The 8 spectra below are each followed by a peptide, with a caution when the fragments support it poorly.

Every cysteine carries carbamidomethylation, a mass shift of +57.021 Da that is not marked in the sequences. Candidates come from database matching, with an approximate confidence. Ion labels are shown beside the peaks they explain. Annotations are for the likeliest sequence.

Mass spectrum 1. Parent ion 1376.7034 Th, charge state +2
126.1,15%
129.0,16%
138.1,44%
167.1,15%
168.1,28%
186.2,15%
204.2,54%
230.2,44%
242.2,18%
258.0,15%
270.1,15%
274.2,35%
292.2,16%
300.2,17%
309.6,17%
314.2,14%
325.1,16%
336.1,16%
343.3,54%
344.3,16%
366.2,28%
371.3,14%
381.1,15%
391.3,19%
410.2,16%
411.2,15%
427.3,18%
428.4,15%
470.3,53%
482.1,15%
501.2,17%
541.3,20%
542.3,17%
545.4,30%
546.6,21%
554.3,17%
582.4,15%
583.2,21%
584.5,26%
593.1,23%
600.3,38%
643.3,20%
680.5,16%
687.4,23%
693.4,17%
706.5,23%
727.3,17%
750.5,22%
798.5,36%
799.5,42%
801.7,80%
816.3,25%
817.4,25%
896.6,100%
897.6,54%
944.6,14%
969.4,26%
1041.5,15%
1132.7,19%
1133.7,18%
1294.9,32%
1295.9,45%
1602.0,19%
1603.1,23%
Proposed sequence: none found

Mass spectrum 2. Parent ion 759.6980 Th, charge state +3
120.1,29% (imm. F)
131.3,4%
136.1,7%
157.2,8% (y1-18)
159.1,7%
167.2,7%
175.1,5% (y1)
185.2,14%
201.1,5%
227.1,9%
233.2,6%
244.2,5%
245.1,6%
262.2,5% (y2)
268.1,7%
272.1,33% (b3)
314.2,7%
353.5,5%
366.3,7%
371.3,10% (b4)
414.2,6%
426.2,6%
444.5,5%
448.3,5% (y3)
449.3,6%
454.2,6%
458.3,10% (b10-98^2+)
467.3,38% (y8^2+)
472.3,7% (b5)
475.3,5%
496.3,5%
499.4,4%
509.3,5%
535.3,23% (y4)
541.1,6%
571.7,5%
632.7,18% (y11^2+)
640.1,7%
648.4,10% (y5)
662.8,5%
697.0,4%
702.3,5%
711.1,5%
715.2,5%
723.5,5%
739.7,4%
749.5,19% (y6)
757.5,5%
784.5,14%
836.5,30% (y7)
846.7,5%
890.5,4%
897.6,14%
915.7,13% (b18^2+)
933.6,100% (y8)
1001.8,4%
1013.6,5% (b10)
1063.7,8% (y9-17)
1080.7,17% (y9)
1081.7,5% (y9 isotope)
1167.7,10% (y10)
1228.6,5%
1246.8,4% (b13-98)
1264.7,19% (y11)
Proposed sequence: SALVTSS(+79.97)SSLPSFPSTLSWSR
ID confidence: 30%
Other candidates: SALVTS(+79.97)SSSLPSFPSTLSWSR - 25%; SALVTSSS(+79.97)SLPSFPSTLSWSR - 20%; SALVTSSSS(+79.97)LPSFPSTLSWSR - 15%

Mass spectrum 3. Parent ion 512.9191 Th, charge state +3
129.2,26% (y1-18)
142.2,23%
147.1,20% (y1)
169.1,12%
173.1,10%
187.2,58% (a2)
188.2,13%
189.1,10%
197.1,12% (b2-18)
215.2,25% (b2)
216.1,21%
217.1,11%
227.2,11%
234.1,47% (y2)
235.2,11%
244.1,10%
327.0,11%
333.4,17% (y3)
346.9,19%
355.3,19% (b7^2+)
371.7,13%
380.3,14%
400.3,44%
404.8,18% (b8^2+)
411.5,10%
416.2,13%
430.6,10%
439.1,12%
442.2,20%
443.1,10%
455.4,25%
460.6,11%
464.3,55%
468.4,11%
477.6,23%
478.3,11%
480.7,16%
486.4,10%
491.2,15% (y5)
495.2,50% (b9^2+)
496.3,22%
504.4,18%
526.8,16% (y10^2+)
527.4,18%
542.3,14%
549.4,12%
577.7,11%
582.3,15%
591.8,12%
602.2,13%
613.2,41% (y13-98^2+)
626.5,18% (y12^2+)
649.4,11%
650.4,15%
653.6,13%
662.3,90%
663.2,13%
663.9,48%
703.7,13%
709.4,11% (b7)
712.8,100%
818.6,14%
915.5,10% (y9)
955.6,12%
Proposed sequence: ITAAQHSVT(+79.97)GSAVSK
ID confidence: 55%
Other candidates: ITAAQHSVTGS(+79.97)AVSK - 20%; ITAAQHS(+79.97)VTGSAVSK - 20%

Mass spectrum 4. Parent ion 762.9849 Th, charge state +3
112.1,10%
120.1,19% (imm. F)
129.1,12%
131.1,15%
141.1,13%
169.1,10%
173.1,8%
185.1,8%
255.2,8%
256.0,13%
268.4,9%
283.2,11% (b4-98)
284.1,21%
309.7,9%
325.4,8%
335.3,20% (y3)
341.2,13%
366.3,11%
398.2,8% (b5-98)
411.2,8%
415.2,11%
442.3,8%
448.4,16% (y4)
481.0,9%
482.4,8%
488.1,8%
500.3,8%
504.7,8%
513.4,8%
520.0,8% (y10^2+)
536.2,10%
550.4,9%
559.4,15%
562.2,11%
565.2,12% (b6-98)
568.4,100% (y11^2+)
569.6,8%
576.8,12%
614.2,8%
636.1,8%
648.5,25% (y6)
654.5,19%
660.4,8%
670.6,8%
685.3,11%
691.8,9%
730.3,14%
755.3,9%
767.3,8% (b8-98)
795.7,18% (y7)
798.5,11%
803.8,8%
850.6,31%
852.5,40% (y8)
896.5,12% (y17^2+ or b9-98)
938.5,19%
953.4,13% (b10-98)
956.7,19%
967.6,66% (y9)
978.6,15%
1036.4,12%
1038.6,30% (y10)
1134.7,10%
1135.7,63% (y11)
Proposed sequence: AAS(+79.97)ADS(+79.97)TTEGTPADGFTVLSTK
ID confidence: 30%
Other candidates: AAS(+79.97)ADST(+79.97)TEGTPADGFTVLSTK - 15%; AAS(+79.97)ADSTT(+79.97)EGTPADGFTVLSTK - 15%; AASADS(+79.97)TT(+79.97)EGTPADGFTVLSTK - 15%

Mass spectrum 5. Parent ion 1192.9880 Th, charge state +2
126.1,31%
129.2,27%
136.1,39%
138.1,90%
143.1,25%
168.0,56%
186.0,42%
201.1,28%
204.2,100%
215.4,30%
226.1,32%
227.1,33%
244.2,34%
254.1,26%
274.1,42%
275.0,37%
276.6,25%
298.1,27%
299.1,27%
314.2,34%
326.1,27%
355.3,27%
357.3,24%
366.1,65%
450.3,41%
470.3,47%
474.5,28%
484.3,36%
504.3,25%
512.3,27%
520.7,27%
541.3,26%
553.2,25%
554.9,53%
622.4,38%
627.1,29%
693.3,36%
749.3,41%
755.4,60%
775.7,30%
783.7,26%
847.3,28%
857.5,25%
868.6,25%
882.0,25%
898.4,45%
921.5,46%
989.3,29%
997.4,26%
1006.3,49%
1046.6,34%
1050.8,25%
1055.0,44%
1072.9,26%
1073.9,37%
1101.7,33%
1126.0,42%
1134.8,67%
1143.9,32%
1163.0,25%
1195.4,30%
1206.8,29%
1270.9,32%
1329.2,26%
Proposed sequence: unassigned

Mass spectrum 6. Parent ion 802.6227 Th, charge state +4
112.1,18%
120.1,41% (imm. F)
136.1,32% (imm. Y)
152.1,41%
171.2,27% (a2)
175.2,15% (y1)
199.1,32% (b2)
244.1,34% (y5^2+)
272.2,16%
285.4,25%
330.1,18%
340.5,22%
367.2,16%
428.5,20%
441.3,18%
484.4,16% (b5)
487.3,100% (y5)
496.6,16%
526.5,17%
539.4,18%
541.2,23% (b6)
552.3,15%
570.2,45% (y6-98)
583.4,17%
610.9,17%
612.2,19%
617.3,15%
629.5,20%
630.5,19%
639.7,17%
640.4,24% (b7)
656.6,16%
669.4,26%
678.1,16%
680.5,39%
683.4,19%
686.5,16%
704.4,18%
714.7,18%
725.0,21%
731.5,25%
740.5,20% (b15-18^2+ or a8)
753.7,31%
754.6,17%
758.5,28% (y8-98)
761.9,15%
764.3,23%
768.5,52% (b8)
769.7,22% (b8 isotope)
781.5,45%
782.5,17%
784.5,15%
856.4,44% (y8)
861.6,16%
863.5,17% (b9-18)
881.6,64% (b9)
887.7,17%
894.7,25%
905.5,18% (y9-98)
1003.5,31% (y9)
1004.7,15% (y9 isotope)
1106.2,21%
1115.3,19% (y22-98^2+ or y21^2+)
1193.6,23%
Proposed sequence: VVLGDGVQLPPGDYSTT(+79.97)PGGTLFSTT(+79.97)PGGTR
ID confidence: 45%
Other candidates: VVLGDGVQLPPGDYS(+79.97)TTPGGTLFSTT(+79.97)PGGTR - 30%; VVLGDGVQLPPGDYST(+79.97)TPGGTLFSTT(+79.97)PGGTR - 10%

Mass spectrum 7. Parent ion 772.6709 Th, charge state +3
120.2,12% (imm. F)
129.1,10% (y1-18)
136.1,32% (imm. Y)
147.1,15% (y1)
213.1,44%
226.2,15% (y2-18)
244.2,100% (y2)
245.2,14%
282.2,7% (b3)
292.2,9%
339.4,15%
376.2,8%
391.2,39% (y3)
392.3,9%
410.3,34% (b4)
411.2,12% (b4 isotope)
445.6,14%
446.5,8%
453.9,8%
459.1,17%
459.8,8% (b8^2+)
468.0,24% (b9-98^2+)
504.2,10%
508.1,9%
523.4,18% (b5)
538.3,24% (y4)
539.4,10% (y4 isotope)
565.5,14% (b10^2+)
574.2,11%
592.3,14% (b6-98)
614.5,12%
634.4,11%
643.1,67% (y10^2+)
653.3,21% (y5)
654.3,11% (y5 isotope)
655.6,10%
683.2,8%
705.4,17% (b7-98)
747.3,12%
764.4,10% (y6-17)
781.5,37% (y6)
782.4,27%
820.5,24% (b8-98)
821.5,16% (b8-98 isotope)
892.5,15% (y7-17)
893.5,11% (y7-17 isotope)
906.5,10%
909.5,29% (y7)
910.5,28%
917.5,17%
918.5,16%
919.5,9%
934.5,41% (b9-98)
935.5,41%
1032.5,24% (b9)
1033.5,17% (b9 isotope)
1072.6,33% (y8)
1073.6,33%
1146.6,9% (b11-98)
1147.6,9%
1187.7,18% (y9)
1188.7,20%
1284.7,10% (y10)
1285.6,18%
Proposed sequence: GSHQIS(+79.97)LDNPDYQQDFFPK
ID confidence: 98%
Other candidates: nothing close

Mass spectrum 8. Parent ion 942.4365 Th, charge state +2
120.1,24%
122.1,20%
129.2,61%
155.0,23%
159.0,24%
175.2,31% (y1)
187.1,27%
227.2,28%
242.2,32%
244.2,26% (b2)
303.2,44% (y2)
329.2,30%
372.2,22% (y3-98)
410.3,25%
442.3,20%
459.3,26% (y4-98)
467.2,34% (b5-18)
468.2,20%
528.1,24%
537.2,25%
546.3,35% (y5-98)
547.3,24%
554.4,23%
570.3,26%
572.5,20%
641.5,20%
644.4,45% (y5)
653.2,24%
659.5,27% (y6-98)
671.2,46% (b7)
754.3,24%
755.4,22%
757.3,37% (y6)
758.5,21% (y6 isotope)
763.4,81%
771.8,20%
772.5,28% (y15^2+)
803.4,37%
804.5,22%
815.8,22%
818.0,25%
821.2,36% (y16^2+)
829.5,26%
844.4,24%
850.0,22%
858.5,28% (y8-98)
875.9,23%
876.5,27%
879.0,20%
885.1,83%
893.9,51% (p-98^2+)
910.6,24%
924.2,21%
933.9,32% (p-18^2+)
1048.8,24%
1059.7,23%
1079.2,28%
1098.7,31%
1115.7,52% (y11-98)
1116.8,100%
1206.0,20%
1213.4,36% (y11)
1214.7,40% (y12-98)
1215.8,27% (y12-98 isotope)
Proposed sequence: WGPGSSVGSLQALSSS(+79.97)QR
ID confidence: 90%
Other candidates: WGPGSSVGSLQALSS(+79.97)SQR - 10%

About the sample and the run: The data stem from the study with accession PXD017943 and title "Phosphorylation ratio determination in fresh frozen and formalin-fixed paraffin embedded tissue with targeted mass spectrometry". Organism: Homo sapiens. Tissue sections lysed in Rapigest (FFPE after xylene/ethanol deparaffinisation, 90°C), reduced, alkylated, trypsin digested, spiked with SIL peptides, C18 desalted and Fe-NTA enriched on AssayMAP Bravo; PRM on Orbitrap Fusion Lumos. The data come from Orbitrap Fusion Lumos. MS2 resolution: low (0.5 m/z tolerance).